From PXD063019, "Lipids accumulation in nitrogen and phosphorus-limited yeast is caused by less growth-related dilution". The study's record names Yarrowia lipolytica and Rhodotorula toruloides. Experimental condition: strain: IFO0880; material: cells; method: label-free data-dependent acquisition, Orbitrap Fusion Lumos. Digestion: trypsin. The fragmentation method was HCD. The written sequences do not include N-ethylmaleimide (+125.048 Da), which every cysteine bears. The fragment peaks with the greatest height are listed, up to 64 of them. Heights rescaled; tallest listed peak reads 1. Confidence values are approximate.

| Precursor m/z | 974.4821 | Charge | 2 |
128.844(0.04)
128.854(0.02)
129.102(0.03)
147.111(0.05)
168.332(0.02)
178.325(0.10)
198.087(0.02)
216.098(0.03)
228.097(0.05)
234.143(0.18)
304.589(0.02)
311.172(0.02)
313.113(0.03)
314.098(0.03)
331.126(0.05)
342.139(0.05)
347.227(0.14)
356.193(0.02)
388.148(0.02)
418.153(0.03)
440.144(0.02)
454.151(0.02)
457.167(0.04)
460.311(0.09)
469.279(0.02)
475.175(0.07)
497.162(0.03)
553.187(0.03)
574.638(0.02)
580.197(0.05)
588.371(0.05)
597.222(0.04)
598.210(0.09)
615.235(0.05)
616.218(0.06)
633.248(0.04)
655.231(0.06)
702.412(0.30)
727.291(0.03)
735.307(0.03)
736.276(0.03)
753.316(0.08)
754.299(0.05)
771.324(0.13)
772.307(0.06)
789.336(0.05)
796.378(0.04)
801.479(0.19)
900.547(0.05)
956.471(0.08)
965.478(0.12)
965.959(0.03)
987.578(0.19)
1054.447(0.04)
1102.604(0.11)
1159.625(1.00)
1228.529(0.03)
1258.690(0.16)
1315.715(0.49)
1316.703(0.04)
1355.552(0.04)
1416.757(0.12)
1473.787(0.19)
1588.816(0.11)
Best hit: GSTNN[Deamidated]GTGVGDSVVNQLLSK
Chance of being right: 99%
Lower-ranked matches: none found
Modifications: deamidation on N5; Formula: C79H134N24O33; Monoisotopic mass: 1946.9545 Da; Matched intensity: 80%; Bonds covered: 16 of 19; Measured neutral mass: 1946.950 Da
Annotated peaks:
1159.625	y11
1315.715	y13
702.412	y6
987.578	y9
801.479	y7
1473.787	y15
234.143	y2
1258.690	y12
347.227	y3
771.324	b9-H2O
965.478	precursor-H2O^2+
1416.757	y14
1102.604	y10
1588.816	y16
460.311	y4
475.175	b5
616.218	b7-NH3
772.307	b9-NH3
228.097	b3-H2O
900.547	y8
588.371	y5
789.336	b9
615.235	b7-H2O
342.139	b4-H2O
331.126	int. TNN[Deamidated]
147.111	y1
457.167	b5-H2O
633.248	b7
129.102	y1-H2O
1228.529	b14-H2O
965.959	precursor-NH3^2+
418.153	int. STNN[Deamidated]
313.113	int. TNN[Deamidated]-H2O
216.098	int. TN
356.193	int. NQL
198.087	int. TN-H2O